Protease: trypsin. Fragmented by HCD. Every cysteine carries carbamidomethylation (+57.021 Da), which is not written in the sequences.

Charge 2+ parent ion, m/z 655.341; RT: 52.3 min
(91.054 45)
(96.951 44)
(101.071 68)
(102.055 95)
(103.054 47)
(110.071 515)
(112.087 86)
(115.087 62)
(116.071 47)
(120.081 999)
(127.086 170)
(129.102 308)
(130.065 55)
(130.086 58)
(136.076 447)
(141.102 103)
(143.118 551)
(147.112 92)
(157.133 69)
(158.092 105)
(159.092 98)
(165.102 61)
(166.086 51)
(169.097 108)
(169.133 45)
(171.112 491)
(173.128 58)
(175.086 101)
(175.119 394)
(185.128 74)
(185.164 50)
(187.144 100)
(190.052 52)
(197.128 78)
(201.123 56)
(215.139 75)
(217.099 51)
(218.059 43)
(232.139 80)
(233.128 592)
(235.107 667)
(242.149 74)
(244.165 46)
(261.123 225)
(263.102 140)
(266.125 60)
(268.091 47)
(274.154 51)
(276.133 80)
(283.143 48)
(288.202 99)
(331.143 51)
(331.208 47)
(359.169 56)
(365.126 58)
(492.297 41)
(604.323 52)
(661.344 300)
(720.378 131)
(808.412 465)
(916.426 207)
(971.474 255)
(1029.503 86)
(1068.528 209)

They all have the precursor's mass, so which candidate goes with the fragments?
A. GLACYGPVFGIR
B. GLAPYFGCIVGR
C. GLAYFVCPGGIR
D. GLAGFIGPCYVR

Answer: B (GLAPYFGCIVGR). In terms of matched b and y ions, the counts are 6 for A, 10 for B, 5 for C and 4 for D.

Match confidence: secure
Fragment ions: {"R-NH3 immonium": 112.087, "F immonium": 120.081, "Y immonium": 136.076, "int AP-CO": 141.102, "a2": 143.118, "int LA-CO": 157.133, "y1-NH3": 158.092, "int AP": 169.097, "b2": 171.112, "y1": 175.119, "int LA": 185.128, "int GC": 218.059, "y2": 232.139, "int PY-CO": 233.128, "b3": 242.149, "int PY": 261.123, "int GCI": 331.143, "y3": 331.208, "int FGC": 365.126, "y5": 604.323, "y6": 661.344, "y7": 808.412, "y8": 971.474, "y9": 1068.528}